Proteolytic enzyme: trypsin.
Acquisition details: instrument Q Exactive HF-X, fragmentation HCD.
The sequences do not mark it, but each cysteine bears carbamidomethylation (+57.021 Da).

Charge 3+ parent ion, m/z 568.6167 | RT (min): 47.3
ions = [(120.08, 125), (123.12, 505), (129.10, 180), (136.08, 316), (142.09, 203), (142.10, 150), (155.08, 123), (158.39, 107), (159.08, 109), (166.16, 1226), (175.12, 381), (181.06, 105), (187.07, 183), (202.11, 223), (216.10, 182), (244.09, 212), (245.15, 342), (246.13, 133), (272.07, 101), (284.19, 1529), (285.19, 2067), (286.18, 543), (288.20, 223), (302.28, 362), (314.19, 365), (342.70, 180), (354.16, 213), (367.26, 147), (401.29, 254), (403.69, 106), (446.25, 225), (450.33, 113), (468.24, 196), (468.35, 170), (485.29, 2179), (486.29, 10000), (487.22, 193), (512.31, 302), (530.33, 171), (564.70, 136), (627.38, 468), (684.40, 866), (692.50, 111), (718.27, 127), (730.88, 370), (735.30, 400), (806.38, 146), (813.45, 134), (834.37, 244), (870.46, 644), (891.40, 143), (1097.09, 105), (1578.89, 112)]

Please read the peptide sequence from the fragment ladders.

With m/z 568.6167 and charge 3+, the precursor has a neutral mass of 1702.828 Da.

y ions read from the C-terminal end; the starting point is water plus a proton (19.018):
y1 175.12: +156.10 = R
y2 288.20: +113.08 = L/I
y3 401.29: +113.09 = L/I
y4 530.33: +129.04 = E
y5 627.38: +97.05 = P
y6 684.40: +57.02 = G
y7 813.45: +129.05 = E
y8 870.46: +57.01 = G
The whole peptide (MH+) lies 833.38 above the last y ion, matching an unresolved gap

b series | from N-terminus | start H+ (1.007):
b2 244.09: +243.08 = maybe D + Q, or E + N, or G + W; order not shown
b(n) 735.30: +491.21 = an unresolved gap
b(n) 834.37: +99.07 = V
b(n) 891.40: +57.03 = G

So far the sequence reads <243.08><491.21>VGEGPELLR, with masses in place of the unread parts. Read L as L or I.

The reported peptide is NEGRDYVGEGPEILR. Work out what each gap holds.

243.08 = NE (calculated 243.086)
491.21 = GRDY (calculated 491.213)
Its calculated mass is 1702.827 Da, and the precursor gives 1702.828.

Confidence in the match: secure
Fragment matches: {"175.12": "y(1)", "288.20": "y(2)", "401.29": "y(3)", "530.33": "y(4)", "627.38": "y(5)", "314.19": "y(5)^2", "684.40": "y(6)", "342.70": "y(6)^2", "813.45": "y(7)", "870.46": "y(8)", "730.88": "y(13)^2", "244.09": "b(2)", "735.30": "b(6)", "834.37": "b(7)", "891.40": "b(8)", "718.27": "b(6)-NH3", "216.10": "a(2)", "806.38": "a(7)", "136.08": "imm. Y"}